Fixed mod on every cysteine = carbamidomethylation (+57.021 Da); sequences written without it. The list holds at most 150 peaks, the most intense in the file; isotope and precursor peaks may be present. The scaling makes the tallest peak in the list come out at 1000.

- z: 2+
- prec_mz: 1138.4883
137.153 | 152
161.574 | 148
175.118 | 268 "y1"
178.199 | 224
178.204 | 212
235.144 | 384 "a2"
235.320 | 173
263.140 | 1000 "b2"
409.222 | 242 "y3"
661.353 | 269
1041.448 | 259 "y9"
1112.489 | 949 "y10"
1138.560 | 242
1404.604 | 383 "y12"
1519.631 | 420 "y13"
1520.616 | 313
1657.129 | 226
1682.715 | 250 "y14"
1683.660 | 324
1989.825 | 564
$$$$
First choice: VYIAM(+15.99)YDYEASDSDEVSFR - high, 90%
Modified residues: oxidation on M5 | Monoisotopic mass: 2274.9627 Da | Mass error: -0.3 ppm | Intensity explained: 59% | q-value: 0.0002 | From protein: LIM and SH3 domain protein Lasp (LOC113500321, A0A7E5W8R7) | Position in protein: 366-384 | Protein's organism: Trichoplusia ni

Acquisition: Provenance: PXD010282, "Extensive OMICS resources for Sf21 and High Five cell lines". Organisms in this study: Spodoptera frugiperda and Trichoplusia ni. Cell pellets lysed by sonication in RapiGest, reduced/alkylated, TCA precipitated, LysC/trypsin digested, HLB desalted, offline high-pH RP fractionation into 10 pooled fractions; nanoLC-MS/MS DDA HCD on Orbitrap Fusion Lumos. Experimental condition: strain: High Five; material: cells; extract: tryptic peptides, high pH reversed-phase prefractionated; method: MaxQuant Andromeda peak list, HCD FTMS. Protein cleavage by trypsin. The peak lists were processed by MaxQuant, which moves fragments of known charge to their 1+ m/z.